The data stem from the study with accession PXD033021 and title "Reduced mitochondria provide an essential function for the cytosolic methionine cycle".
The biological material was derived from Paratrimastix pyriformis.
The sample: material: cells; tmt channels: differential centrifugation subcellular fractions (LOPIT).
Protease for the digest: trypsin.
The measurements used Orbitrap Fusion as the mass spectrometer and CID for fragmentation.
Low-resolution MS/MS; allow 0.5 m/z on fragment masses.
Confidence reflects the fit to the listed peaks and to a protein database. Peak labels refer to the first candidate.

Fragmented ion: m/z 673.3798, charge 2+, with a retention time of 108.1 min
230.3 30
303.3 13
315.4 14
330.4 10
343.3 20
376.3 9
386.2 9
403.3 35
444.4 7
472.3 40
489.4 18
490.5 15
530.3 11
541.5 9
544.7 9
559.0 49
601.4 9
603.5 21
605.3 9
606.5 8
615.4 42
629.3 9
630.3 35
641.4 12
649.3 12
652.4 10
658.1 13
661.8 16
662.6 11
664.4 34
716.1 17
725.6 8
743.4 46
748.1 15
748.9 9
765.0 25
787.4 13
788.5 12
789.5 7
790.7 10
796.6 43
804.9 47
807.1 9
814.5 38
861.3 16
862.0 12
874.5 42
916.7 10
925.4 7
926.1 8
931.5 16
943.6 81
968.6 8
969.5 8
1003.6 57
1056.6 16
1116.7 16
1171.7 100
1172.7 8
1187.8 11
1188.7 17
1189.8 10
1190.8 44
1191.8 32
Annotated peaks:
315.4: a1
343.3: b1
386.2: y3-NH3
403.3: y3
444.4: a2
472.3: b2
541.5: b3-H2O
603.5: y5
630.3: b4
664.4: parent-H2O++
725.6: b5-H2O
743.4: b5
787.4: y7
814.5: b6
874.5: y8
925.4: b7-H2O
943.6: b7
1003.6: y9
1056.6: b8
1171.7: b9
1172.7: b9 isotope
Rank 1: (tmt)-IESAIAELDR
Estimated probability: 0.99
PTMs: a TMT 6/10/11-plex tag on the N-terminus; Error: -0.1 ppm; Explained intensity: 47%; Neutral mass: 1344.745 Da; Residues whose order the peaks leave open: none